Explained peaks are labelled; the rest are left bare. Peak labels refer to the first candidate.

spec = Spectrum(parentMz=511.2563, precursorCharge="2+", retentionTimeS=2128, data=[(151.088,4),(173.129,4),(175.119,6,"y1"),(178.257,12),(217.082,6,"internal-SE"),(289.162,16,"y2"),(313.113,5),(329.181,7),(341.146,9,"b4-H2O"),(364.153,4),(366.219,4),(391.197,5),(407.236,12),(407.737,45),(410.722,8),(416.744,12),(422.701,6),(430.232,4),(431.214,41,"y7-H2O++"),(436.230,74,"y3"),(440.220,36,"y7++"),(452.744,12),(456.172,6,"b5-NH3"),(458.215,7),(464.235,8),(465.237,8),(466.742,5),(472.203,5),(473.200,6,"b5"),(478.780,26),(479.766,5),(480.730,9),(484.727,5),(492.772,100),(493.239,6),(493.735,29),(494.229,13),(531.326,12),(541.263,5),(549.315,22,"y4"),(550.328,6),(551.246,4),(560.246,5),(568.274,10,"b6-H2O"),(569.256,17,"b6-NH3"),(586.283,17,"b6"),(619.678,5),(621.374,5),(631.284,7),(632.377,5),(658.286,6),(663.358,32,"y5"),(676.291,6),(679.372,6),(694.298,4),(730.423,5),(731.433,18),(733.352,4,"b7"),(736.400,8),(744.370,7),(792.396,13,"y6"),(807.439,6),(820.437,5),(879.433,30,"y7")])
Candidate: AASENIFNR
How sure: 99%
Lower-ranked matches: none close
Monoisotopic mass: 1020.4989 Da
Intensity explained: 41%
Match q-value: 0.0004
Source protein: Serine/threonine-protein phosphatase 4 regulatory subunit 1 (PPP4R1, Q8TF05)
Location: 55-63
Protein's organism: Homo sapiens
Order not shown by the fragments: none

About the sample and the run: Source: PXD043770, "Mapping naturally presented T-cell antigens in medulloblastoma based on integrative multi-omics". Taxonomy: Homo sapiens. The sample: material: brain tumor tissue; clinical group: medulloblastoma; extract: HLA class I immunoprecipitation (W6/32). Digestion: none; peptides measured without protease treatment. Fragmentation was carried out by CID, with Orbitrap Fusion Lumos as the instrument.